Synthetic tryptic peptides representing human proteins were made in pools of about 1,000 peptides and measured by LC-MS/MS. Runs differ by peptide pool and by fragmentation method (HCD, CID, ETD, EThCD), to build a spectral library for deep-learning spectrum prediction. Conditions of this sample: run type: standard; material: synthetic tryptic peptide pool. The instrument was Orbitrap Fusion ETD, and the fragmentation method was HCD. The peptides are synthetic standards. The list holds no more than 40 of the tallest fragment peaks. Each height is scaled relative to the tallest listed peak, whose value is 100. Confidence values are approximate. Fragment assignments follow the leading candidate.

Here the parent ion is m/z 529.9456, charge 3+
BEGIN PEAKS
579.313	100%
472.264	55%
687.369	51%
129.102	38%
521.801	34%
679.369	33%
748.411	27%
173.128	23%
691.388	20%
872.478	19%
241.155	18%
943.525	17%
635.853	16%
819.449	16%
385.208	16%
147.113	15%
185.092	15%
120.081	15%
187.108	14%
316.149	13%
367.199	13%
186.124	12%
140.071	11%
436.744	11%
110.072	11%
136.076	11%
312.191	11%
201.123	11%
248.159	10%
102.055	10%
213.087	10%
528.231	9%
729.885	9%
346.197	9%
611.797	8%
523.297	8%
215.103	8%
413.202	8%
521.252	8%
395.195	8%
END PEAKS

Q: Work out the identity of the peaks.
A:
| m/z | ion |
|---|---|
| 147.113 | y1 +K |
| 248.159 | y2 +T |
| 687.369 | y6 |
| 872.478 | y8 +GK |
| 436.744 | y8++ |
| 943.525 | y9 +A |
| 472.264 | y9++ |
| 521.801 | y10++ +V |
| 579.313 | y11++ +D |
| 635.853 | y12++ +I |
| 679.369 | y13++ +S |
| 729.885 | y14++ +T |
| 129.102 | y1-H2O |
| 213.087 | b2-H2O |
| 413.202 | b4-H2O |
| 528.231 | b5-H2O |
| 102.055 | a1 |
| 173.128 | internal SI-CO |
| 186.124 | internal GK |
| 187.108 | internal DV-CO |
| 201.123 | internal SI |
| 215.103 | internal DV |
| 316.149 | internal SID |

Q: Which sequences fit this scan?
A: ETSIDVAGKPNEVTK [99%]

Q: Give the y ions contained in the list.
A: y1, y2, y6, y8, y9, y10, y11, y12, y13 and y14.

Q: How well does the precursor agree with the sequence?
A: That is an error of -0.1 ppm, since the calculated m/z is 529.9457.

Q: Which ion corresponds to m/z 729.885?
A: The ion observed at m/z 729.885 is y14++. It represents the last 14 residues (TSIDVAGKPNEVTK), charge 2+.